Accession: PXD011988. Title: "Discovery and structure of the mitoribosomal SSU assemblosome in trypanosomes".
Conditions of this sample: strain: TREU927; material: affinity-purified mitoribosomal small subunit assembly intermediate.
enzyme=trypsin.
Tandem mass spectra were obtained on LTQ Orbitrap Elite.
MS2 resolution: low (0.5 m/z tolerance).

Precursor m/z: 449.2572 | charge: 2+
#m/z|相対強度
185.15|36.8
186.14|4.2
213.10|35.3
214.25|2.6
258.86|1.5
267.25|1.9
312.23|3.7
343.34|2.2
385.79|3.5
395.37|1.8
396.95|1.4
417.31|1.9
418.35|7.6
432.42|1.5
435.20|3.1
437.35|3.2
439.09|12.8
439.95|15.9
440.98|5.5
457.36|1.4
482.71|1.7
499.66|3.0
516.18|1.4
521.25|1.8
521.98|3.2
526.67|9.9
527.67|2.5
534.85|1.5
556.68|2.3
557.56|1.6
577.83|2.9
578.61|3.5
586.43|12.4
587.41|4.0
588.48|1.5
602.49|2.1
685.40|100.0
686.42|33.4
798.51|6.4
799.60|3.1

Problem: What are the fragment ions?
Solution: 185.15 = a2, 213.10 = b2, 312.23 = b3, 343.34 = y5²⁺, 439.09 = y3-H2O, 586.43 = y4, 587.41 = y4+i, 685.40 = y5, 686.42 = y5+i, 798.51 = y6, 799.60 = y6+i

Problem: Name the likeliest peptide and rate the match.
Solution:
1) VLVEFYK	secure

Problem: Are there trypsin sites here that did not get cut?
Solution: Count: 0.